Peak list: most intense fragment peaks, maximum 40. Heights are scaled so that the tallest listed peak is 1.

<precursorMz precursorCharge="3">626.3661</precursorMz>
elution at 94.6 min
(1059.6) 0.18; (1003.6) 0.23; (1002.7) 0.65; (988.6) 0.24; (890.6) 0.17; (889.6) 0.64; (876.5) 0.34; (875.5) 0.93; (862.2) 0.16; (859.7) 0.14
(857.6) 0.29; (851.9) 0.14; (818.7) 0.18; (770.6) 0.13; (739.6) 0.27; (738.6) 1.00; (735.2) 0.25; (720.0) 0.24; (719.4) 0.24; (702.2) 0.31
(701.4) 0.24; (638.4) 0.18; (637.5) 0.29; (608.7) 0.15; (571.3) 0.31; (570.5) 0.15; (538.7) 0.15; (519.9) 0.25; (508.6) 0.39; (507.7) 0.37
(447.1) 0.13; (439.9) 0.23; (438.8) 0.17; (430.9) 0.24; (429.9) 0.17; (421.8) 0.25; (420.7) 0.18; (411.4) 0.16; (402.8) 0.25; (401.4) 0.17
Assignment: [TMTpro]-TLVTVALHTVEAYR, probability 99%
Formula: C79[13C]7H142N20[15N]2O24 | Calculated monoisotopic mass: 1876.0743 Da | Bonds covered: 8 of 13 | Species: Streptomyces formicae | Neutral mass: 1876.076 Da | Residues the ladder does not order: T1-T4, V10-E11, Y13-R14
Peaks accounted for:
570.5: b8²⁺
637.5: y5
719.4: b4
735.2: b11²⁺
738.6: y6
739.6: y6 iso1
770.6: b12²⁺
818.7: b5
875.5: y7
876.5: y7 iso1
889.6: b6
890.6: b6 iso1
988.6: y8
1002.7: b7
1003.6: b7 iso1
1059.6: y9

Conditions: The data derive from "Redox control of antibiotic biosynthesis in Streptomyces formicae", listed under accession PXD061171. Source species: Streptomyces formicae. Peptides were generated by digestion with trypsin. Instrument: Orbitrap Eclipse (fragmentation by CID). Fragment m/z values are accurate only to about 0.5.